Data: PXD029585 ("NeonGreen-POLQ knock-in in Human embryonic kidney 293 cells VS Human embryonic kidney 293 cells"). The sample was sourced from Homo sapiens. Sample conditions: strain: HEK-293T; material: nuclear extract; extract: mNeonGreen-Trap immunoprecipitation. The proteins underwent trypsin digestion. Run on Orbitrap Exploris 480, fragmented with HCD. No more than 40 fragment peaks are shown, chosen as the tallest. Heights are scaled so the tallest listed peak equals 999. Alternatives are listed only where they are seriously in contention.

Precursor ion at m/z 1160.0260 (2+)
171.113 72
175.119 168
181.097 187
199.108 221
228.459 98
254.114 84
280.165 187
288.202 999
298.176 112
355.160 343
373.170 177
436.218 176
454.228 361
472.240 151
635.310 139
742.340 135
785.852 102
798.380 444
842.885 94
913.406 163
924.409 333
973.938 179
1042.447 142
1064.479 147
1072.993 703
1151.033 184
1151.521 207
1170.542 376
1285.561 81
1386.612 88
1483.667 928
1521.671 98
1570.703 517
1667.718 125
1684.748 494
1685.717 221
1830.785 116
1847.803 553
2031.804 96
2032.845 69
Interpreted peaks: y1 +R = 175.119; y2 +L = 288.202; y6 = 798.380; y7 +D = 913.406; y8 +E = 1042.447; y9 +K = 1170.542; y10 +D = 1285.561; y11 +T = 1386.612; y12 +P = 1483.667; y12++ = 742.340; y13 +S = 1570.703; y13++ = 785.852; y15 +YN = 1847.803; y15++ = 924.409; y16++ +V = 973.938; y18++ +PT = 1072.993; b4 = 373.170; b5 +V = 472.240; b6 +Y = 635.310; b14 = 1521.671; b15 +Y = 1684.748; y15-NH3 = 1830.785; y18-NH3++ = 1064.479; b3-H2O = 254.114; b4-H2O = 355.160; b5-H2O = 454.228; b15-NH3 = 1667.718; prec-H2O++ = 1151.033; prec-NH3++ = 1151.521; int(PT-CO) = 171.113; int(PT-H2O) = 181.097; int(PT) = 199.108; int(PTV-H2O) = 280.165; int(PTV) = 298.176
What it could be:
- SSPTVYNSPTDKEDYMTDLR | 99%
Modified residues: none | Molecular formula: C98H151N25O38S | Calculated monoisotopic mass: 2318.0373 Da | Backbone bonds with an ion: 15 of 19 | Protein: Transmembrane protein 209 (TMEM209, Q96SK2) | Position in protein: 221-240 | Measured neutral mass: 2318.037 Da